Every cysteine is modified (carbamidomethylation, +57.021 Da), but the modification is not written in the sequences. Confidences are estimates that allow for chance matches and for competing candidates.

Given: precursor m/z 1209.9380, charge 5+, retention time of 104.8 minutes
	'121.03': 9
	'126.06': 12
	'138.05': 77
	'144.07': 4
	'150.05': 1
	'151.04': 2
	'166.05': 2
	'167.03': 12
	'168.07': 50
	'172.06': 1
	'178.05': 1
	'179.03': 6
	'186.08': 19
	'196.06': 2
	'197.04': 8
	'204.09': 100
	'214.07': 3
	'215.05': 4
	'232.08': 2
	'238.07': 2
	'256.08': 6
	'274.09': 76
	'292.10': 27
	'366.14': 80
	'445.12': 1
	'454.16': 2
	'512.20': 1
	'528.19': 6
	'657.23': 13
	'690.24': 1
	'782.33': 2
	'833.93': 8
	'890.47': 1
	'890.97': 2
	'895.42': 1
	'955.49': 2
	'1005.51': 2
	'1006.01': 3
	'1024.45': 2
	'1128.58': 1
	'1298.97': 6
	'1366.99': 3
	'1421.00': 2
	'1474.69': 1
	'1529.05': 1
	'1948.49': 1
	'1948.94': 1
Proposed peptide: ADTHDEILEGLNFNLTEIPEAQIHEGFQELLR, glycosylated (about 2353 Da of glycan, composition uncertain), taking the precursor as the M+1 isotope peak
How sure: 90%
Observed mass: 6044.654 Da
Peak annotations: 138.05 = oxonium HexNAc fragment, 144.07 = oxonium HexNAc fragment, 168.07 = oxonium HexNAc-2H2O, 186.08 = oxonium HexNAc-H2O, 204.09 = oxonium HexNAc, 366.14 = oxonium HexHexNAc, 528.19 = oxonium Hex2HexNAc, 782.33 = b(7), 833.93 = y(14)^2, 890.47 = y(15)^2, 890.97 = y(15)^2 M+1, 895.42 = b(8), 1005.51 = y(17)^2, 1006.01 = y(17)^2 M+1, 1024.45 = b(9), 1128.58 = y(9), 1298.97 = Y1^3, 1474.69 = Y4^3

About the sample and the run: organism=Homo sapiens. Sample details: material: blood plasma; clinical group: intubated premature infant with lung injury. Digestion: trypsin. Fragment spectra were generated by HCD and measured on Q Exactive.